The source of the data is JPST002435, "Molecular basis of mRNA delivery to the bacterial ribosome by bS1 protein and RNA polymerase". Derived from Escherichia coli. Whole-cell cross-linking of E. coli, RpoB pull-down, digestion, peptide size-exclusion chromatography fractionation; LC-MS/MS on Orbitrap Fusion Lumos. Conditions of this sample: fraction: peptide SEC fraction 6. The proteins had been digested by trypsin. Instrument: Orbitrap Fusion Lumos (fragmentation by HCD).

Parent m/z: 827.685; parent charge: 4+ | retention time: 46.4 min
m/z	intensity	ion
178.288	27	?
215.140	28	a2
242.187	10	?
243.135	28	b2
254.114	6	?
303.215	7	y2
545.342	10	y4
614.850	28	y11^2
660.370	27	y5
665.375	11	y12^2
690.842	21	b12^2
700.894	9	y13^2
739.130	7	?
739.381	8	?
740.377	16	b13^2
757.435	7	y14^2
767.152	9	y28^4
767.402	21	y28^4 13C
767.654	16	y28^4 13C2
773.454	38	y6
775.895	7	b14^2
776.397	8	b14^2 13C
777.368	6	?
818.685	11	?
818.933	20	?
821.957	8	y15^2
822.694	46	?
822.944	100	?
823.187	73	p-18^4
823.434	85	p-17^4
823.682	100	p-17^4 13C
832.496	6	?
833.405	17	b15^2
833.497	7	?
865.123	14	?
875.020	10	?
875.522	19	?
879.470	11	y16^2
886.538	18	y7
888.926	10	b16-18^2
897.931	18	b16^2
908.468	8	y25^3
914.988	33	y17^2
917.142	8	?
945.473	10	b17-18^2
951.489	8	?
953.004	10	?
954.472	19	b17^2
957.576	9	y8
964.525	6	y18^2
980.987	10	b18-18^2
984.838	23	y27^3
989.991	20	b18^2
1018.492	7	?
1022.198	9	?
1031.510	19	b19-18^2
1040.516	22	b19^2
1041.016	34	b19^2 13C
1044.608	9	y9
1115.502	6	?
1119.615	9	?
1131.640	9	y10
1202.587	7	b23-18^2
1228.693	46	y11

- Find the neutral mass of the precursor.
  With 1.00728 as the proton mass, (m/z − 1.00728) × 4 = 3306.711 Da.

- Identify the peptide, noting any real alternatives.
  ELLTQMGHLYGHVADELATPSSAILDIERK
Match probability: 0.99